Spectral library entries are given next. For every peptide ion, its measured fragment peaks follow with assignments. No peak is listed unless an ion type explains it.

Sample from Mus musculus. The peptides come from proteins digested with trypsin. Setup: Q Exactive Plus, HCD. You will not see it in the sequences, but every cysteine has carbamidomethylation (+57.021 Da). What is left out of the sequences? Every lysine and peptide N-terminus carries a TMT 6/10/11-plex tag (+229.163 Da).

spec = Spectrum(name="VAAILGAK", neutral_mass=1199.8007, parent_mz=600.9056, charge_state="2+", mz=[230.169, 242.149, 256.165, 301.242, 329.237, 372.280, 376.274, 400.274, 443.316, 471.311, 486.324, 487.305, 504.332, 556.400, 584.395, 592.393, 617.416, 669.485, 697.478, 730.499, 801.535, 825.535, 872.573], relInt=[999, 27, 48, 286, 361, 28, 195, 281, 37, 353, 22, 50, 269, 41, 286, 13, 173, 13, 181, 105, 97, 63, 190], assignment=["whole tag", "internal-LGA", "internal-AAI", "a1", "b1", "a2", "y1", "b2", "a3", "b3", "y3-H2O", "y3-NH3", "y3", "a4", "b4", "p-NH3 2+", "y4", "a5", "b5", "y5", "y6", "b7", "y7"])
ID confidence: high

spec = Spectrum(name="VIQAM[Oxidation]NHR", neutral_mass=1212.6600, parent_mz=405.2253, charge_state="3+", mz=[101.071, 110.071, 112.087, 156.592, 157.108, 158.092, 175.118, 205.100, 213.613, 230.169, 252.108, 255.131, 287.130, 294.166, 295.150, 301.242, 312.176, 329.237, 383.892, 399.548, 399.882, 409.191, 414.325, 426.219, 442.320, 509.255, 542.384, 570.378, 573.254, 580.291, 613.420, 624.387, 627.258, 641.415, 644.288, 708.349], relInt=[190, 211, 39, 37, 17, 91, 530, 21, 18, 440, 55, 61, 33, 16, 50, 328, 167, 999, 44, 14, 15, 104, 104, 226, 705, 287, 13, 308, 34, 227, 21, 65, 13, 108, 51, 16], assignment=["immonium Q", "immonium H", "immonium R-NH3", "y2 2+", "y1-H2O", "y1-NH3", "y1", "y3-NH3 2+", "y3 2+", "whole tag", "internal-NH", "y4-CH4SO 2+", "y4 2+", "y2-H2O", "y2-NH3", "a1", "y2", "b1", "p-CH4SO 3+", "p-NH3 3+", "p-NH3 3+ iso1", "y3-NH3", "a2", "y3", "b2", "y4-CH4SO", "a3", "b3", "y4", "y5-CH4SO", "a4", "b4-NH3", "y5-NH3", "b4", "y5", "y6-CH4SO"])
ID confidence: high